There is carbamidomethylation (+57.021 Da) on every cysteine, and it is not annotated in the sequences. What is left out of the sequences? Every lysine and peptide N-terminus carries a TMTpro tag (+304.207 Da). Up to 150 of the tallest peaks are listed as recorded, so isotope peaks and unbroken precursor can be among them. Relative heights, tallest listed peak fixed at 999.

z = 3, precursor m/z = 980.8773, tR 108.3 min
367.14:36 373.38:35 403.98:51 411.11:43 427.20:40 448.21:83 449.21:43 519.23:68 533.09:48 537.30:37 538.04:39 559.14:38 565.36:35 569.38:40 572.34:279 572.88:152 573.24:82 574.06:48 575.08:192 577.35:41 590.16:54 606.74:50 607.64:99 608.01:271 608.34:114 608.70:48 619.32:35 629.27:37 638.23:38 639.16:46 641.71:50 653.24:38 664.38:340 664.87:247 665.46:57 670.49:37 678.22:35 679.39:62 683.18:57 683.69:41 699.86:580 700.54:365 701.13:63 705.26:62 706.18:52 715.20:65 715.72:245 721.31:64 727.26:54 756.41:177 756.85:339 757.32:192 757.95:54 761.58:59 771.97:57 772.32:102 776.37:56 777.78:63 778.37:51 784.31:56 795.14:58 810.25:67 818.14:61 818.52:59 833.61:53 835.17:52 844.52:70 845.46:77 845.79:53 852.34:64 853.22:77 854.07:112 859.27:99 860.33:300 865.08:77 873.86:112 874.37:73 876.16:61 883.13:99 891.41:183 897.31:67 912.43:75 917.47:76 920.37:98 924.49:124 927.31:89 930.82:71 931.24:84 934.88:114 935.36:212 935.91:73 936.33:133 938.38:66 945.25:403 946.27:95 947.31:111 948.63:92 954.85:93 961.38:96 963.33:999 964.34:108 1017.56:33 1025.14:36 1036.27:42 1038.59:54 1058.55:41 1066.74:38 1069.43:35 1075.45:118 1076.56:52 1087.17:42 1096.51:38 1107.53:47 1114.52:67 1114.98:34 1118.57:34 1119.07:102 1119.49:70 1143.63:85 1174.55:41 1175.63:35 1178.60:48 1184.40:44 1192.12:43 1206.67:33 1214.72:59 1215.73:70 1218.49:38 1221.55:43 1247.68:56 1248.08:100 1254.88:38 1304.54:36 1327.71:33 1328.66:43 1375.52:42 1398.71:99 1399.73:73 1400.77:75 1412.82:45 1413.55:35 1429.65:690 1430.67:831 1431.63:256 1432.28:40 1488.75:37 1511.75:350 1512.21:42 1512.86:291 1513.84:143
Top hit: LDVLVNNAAIAIPGTVEQLDAASWR
Match confidence: 99%
Precursor mass error: +2.0 ppm
Explained intensity: 24%
Backbone bonds with an ion: 13 of 24
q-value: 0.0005
Protein's organism: Streptomyces formicae
Order not shown by the fragments: L1-V5, P13-T15, E17-Q18, D20-A21, S23-R25
Identified fragments: 1429.65 [y13], 1511.75 [b12], 664.38 [b10++], 756.85 [b12++], 572.34 [y5-H2O or b8++], 608.01 [b9++], 715.72 [y13++], 935.36 [y18++], 1075.45 [y9], 772.32 [y14++], 1119.07 [b19++], 1398.71 [b11], 1143.63 [b8], 448.21 [y3], 1399.73 [b11 13C], 844.52 [b5], 519.23 [y4], 705.26 [y6], 1214.72 [b9], 818.52 [y7], 1076.56 [y9 13C], 1174.55 [y10], 1175.63 [y10 13C], 1327.71 [b10]

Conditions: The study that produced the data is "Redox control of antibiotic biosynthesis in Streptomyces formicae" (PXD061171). Sample organism: Streptomyces formicae. Conditions of this sample: material: whole-cell biomass; medium: SFM agar; time: 5 days growth. For digestion, trypsin was used. Acquisition: CID on Orbitrap Eclipse. Fragment m/z values are accurate only to about 0.5.